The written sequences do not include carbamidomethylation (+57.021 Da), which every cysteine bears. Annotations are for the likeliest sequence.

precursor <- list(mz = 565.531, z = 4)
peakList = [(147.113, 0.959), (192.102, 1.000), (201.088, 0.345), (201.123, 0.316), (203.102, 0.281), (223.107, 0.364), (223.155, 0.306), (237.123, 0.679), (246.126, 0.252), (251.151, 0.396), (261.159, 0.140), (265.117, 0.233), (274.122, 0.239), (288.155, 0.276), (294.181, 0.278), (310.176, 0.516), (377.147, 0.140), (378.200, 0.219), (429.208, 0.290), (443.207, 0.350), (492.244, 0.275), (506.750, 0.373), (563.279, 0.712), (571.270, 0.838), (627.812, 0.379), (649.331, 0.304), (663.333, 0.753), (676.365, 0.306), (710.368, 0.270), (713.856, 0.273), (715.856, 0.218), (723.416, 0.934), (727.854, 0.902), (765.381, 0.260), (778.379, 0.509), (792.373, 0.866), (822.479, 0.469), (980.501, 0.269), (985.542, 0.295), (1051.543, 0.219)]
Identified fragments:
- y1, 147.113
- y4, 378.200
- y5, 492.244
- y6, 563.279
- y7, 676.365
- b8(2+), 506.750
- b9(2+), 571.270
- b10(2+), 627.812
- b11(2+), 663.333
- b12(2+), 727.854
- b13(2+), 792.373
Shortlist:
1. RQAQQERDELAEEIANSSGK (confidence 0.99)
Mods: none
Formula: C90H151N31O37
Share of listed intensity explained: 39%
Taxon: Equus caballus
Residues the ladder does not order: R1-D8, S17-G19

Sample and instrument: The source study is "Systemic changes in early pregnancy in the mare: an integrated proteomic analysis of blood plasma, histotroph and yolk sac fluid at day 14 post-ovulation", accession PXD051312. Sampled organism(s): Equus caballus. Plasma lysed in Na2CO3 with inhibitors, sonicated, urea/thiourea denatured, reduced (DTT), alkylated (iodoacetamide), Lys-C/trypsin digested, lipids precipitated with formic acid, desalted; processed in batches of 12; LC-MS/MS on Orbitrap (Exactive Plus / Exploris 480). Proteolytic enzyme: trypsin. The data were collected using HCD fragmentation.